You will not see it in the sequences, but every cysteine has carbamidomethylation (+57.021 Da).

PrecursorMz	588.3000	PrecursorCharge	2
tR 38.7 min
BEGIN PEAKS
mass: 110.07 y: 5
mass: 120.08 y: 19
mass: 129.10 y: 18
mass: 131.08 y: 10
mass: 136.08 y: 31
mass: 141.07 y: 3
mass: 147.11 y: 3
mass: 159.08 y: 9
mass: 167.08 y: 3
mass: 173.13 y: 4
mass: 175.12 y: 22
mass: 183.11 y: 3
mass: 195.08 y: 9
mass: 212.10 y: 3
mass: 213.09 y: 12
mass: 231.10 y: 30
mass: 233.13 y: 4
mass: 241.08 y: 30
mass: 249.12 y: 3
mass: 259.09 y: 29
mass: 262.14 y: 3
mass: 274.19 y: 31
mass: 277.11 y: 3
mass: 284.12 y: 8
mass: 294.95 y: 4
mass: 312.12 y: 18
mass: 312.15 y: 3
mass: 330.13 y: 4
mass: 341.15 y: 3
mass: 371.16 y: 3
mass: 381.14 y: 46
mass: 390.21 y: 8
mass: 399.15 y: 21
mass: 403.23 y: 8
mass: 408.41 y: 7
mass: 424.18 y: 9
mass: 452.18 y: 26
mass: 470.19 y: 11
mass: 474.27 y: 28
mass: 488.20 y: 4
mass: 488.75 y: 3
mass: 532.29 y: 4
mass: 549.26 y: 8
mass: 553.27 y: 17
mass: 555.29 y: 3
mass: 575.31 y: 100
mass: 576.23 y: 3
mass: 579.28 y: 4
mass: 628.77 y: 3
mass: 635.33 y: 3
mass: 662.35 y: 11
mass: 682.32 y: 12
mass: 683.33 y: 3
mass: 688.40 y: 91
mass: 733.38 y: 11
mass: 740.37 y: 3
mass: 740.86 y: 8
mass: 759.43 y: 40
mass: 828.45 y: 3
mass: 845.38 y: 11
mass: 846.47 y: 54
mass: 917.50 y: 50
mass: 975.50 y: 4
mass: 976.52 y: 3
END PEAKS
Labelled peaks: 131.08: AS-CO internal, 141.07: AS-H2O internal, 159.08: AS internal, 175.12: y1+, 231.10: a2+, 241.08: b2-H2O+, 259.09: b2+, 274.19: y2+, 312.12: b3-H2O+, 330.13: b3+, 399.15: b4-H2O+, 403.23: y3+, 470.19: b5-H2O+, 474.27: y4+, 488.20: b5+, 575.31: y5+, 688.40: y6+, 759.43: y7+, 828.45: y8-H2O+, 846.47: y8+, 917.50: y9+
Candidate: EEASALTAEVR, 99%
Mods: none | Precursor mass error: +2.1 ppm | Matched intensity: 63% | Source protein: Zinc finger protein with KRAB and SCAN domains 4 (ZKSCAN4, Q969J2) | Order not fixed by the main ion series: none

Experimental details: Sampled organism(s): Homo sapiens. Cleavage enzyme: trypsin. The data were collected using HCD fragmentation.